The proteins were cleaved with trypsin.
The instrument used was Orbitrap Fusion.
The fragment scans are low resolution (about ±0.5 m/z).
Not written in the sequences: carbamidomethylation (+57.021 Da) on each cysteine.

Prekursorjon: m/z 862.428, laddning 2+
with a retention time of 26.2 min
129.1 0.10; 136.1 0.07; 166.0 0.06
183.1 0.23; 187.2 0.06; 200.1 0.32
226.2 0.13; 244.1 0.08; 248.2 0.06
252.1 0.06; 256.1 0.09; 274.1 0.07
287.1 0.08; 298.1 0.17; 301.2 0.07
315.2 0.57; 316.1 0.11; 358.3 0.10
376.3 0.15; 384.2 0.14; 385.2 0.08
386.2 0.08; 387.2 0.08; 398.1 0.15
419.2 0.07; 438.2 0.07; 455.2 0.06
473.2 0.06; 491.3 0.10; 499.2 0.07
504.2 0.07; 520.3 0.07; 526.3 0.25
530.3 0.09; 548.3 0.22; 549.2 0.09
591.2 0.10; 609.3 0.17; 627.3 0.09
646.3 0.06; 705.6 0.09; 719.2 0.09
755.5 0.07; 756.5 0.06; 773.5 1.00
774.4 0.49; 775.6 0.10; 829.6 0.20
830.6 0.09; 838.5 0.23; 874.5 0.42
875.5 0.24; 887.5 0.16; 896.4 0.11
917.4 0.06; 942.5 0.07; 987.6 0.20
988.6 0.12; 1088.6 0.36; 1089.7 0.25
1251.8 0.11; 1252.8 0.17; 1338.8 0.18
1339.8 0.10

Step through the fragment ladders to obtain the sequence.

Precursor: m/z 862.428; charge: 2+; neutral mass: 1722.841 Da.

y ladder (C-terminus first), start = water + proton (19.018):
y2 248.2: +229.2 = a mass that would fit D + N, or K/Q + T
y3 376.3: +128.1 = K/Q
y4 491.3: +115.0 = D
y5 548.3: +57.0 = G
y7 773.5: +225.2 = a mass that would fit K/Q + P
y8 874.5: +101.0 = T
y9 987.6: +113.1 = L/I
y10 1088.6: +101.0 = T
y11 1251.8: +163.2 = Y
y12 1338.8: +87.0 = S
Between the last y ion and the whole peptide (MH+): 385.0 = a gap that this step does not resolve

b series (read from the N-terminus; start 1.007, a proton):
b2 200.1: +199.1 = a mass that would fit A + K/Q
b3 315.2: +115.1 = D
b4 386.2: +71.0 = A
b5 473.2: +87.0 = S

From these steps alone: <gap 199.1>DASYTLT<gap 225.2>GD(K/Q)<gap 229.2>. Leu and Ile weigh the same, so both are written L.

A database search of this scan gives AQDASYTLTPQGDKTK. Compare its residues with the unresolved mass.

AQ accounts for the 199.1 gap (calc. 199.096).
PQ accounts for the 225.2 gap (calc. 225.111).
TK accounts for the 229.2 gap (calc. 229.143).
The whole peptide comes to 1722.842 Da, against 1722.841 measured.

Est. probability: 99%
Fragment matches: 129.1 (y1-H2O) | 136.1 (Imm-Y) | 183.1 (b2-NH3) | 200.1 (b2) | 248.2 (y2) | 287.1 (a3) | 298.1 (b3-NH3) | 315.2 (b3) | 358.3 (y3-H2O or a4) | 376.3 (y3) | 386.2 (b4) | 455.2 (b5-H2O) | 473.2 (b5) | 491.3 (y4) | 530.3 (y5-H2O) | 548.3 (y5) | 549.2 (y5 isotope) | 705.6 (y13^2) | 755.5 (y7-H2O) | 773.5 (y7) | 774.4 (y7 isotope) | 874.5 (y8) | 875.5 (y8 isotope) | 987.6 (y9) | 988.6 (y9 isotope) | 1088.6 (y10) | 1089.7 (y10 isotope) | 1251.8 (y11) | 1338.8 (y12) | 1339.8 (y12 isotope)